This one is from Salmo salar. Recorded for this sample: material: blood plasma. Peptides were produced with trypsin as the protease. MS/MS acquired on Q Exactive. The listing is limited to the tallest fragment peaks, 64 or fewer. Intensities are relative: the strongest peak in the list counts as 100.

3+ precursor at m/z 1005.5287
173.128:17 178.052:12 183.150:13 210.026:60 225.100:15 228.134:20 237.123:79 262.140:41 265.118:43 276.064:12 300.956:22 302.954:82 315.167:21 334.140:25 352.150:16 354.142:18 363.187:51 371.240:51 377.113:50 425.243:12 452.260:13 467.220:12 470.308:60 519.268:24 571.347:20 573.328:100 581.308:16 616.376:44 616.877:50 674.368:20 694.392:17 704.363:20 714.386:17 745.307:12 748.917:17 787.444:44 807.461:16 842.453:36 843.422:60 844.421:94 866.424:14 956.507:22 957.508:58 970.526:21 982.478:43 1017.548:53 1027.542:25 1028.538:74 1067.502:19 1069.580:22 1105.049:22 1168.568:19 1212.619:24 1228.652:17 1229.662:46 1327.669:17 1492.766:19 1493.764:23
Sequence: VKSHELISQAQGYLEEGKTEITPLTDK (90%)
Modified residues: none; Mass error: +1.2 ppm; Intensity explained: 25%; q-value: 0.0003; Protein: Type-4 ice-structuring protein LS-12 (AFP4, B9EPP5); Position in protein: 45-71; Protein's organism: Salmo salar; Residues whose order the peaks leave open: V1-H4, S8-E15, E16-K18, T19-E20, P23-L24, D26-K27
Fragment matches: 573.328 (y5) | 1017.548 (y9) | 363.187 (y3) | 787.444 (y7) | 262.140 (y2) | 842.453 (b15++) | 1212.619 (b22-H2O++) | 315.167 (int. EGK) | 674.368 (y6) | 354.142 (int. SHE) | 694.392 (b6) | 581.308 (b5) | 807.461 (b7) | 452.260 (b4)